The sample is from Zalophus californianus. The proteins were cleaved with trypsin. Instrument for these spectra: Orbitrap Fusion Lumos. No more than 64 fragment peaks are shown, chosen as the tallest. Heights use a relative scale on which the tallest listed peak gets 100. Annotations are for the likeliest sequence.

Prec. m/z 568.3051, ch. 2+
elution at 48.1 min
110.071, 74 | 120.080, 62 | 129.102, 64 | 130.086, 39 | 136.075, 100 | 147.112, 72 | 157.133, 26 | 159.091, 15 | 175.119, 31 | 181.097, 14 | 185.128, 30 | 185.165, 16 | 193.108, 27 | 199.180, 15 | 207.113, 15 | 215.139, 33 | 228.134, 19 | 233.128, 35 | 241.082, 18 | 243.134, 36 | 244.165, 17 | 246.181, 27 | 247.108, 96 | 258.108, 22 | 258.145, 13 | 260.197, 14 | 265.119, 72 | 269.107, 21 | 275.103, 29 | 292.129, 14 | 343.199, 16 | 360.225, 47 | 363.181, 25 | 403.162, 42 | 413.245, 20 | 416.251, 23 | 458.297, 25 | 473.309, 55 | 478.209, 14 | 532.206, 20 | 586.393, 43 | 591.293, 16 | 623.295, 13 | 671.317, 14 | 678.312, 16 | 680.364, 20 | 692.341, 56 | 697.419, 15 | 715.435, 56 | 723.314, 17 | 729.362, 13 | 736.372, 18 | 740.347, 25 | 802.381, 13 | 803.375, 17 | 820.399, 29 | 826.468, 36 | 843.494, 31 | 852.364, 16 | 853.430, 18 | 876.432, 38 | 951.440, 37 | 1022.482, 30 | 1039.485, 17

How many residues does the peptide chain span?
9 residues in total.

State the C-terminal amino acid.
Lysine (K)

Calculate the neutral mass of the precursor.
First m/z − 1.00728, then × 2: 1134.596 Da.

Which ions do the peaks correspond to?
147.112 y1 +K; 246.181 y2 +V; 360.225 y3 +N; 473.309 y4 +L; 586.393 y5 +L; 715.435 y6 +E; 843.494 y7 +Q; 129.102 y1-H2O; 130.086 y1-NH3; 343.199 y3-NH3; 697.419 y6-H2O; 826.468 y7-NH3; 413.245 y7-H2O 2+; 275.103 b2-H2O; 403.162 b3-H2O; 532.206 b4-H2O; 265.119 a2; 136.075 immonium Y

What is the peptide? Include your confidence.
  EYQELLNVK - good
  HMVFYPTLK - speculative
More than one sequence is compatible with the scan.

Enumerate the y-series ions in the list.
y1, y2, y3, y4, y5, y6 and y7.

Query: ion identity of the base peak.
m/z 136.075 is due to immonium Y, that is, the immonium ion of tyrosine.